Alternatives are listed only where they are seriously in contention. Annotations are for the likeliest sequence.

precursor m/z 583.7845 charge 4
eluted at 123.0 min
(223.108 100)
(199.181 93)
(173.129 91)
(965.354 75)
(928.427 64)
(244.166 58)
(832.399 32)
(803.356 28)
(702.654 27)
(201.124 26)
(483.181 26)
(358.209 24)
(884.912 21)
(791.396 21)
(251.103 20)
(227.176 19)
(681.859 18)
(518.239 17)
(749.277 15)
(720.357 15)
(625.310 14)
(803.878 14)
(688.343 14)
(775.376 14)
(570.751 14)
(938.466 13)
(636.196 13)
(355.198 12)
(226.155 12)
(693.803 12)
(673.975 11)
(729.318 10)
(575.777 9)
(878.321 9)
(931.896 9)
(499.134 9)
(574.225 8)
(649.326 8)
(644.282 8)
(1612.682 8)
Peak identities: {"199.181": "a2", "226.155": "y2-H2O", "227.176": "b2", "244.166": "y2", "355.198": "y3-H2O", "649.326": "y5", "702.654": "y18³⁺", "720.357": "y6", "791.396": "y7", "884.912": "y15²⁺", "928.427": "y16²⁺", "938.466": "y8"}
Best hit: LISYSYMERGGHFAAFEEPK (high)
Modified residues: none
Precursor mass error: +4.1 ppm
Matched intensity: 36%
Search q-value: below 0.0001

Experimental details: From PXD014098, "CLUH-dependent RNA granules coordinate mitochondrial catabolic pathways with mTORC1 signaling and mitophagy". Sample species: Mus musculus. The sample: material: primary hepatocytes; genotype: liver-specific Cluh knockout. The peptides result from digestion with trypsin. The mass spectrometer used was Q Exactive, with HCD as the fragmentation method.